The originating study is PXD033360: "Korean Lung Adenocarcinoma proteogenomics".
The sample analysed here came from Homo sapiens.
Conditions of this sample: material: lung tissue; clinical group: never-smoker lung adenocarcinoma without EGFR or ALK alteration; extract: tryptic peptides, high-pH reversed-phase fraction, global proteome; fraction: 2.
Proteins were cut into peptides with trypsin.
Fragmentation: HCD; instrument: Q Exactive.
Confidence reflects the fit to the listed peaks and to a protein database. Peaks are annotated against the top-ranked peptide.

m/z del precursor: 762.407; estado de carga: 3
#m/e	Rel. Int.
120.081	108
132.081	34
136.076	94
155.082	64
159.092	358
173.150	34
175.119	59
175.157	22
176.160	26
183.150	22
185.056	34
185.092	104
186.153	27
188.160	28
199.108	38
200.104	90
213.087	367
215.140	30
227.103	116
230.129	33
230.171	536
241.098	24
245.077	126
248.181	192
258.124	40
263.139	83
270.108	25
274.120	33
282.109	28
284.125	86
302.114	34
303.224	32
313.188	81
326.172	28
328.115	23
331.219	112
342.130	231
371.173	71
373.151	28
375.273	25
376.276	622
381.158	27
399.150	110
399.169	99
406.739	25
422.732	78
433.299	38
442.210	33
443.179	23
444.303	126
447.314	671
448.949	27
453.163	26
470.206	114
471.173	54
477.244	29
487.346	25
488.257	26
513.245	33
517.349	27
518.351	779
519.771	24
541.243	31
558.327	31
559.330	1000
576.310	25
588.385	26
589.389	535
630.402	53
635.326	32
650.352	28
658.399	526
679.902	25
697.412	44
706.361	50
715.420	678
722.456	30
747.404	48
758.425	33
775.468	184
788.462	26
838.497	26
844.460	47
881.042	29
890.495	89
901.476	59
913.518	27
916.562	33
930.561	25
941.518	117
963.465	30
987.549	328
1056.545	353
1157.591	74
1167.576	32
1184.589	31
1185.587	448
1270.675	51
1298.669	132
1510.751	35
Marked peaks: y1 +K(+229.16) at 376.276, y2 +A at 447.314, y3 +A at 518.351, y4 +A at 589.389, y5 +W at 775.468, y6 +D at 890.495, y7 +P at 987.549, b1 +(+229.16)-T at 331.219, b2 +L at 444.303, b3 +D at 559.330, b4 +V at 658.399, b5 +G at 715.420, b7 +PE at 941.518, b8 +D at 1056.545, b9 +E at 1185.587, b10 +L at 1298.669, b12 +PD at 1510.751, b5-H2O at 697.412, b9-H2O at 1167.576, a1 at 303.224, a4 at 630.402, a7 at 913.518, a9 at 1157.591, a10 at 1270.675, GP internal at 155.082, PD-CO internal at 185.092, PE-CO internal at 199.108, PD internal at 213.087, PE internal at 227.103, WA-CO internal at 230.129, ED internal at 245.077, WA internal at 258.124, DW-CO internal at 274.120, GPE internal at 284.125, DW internal at 302.114, LPD internal at 326.172, PED internal at 342.130, DWA internal at 373.151, GPED internal at 399.150, PDW internal at 399.169, PDWA internal at 470.206, PEDE internal at 471.173, PDWAA internal at 541.243, immonium W at 159.092, cleaved tag at 230.171
Match: (+229.16)-TLDVGPEDELPDWAAAK(+229.16)
Probability correct: 99%
Modifications: a TMT 6/10/11-plex tag on the N-terminus and a TMT 6/10/11-plex tag on K17 | Calculated mass: 2284.1993 Da | Intensity explained: 81% | Cleavages seen: 15 of 16 | Protein: Phosphorylase b kinase gamma catalytic chain, liver/testis isoform (PHKG2, P15735) | Protein positions: 2-18 | Taxon: Homo sapiens | Observed mass: 2284.199 Da | Residues the ladder does not order: P6-E7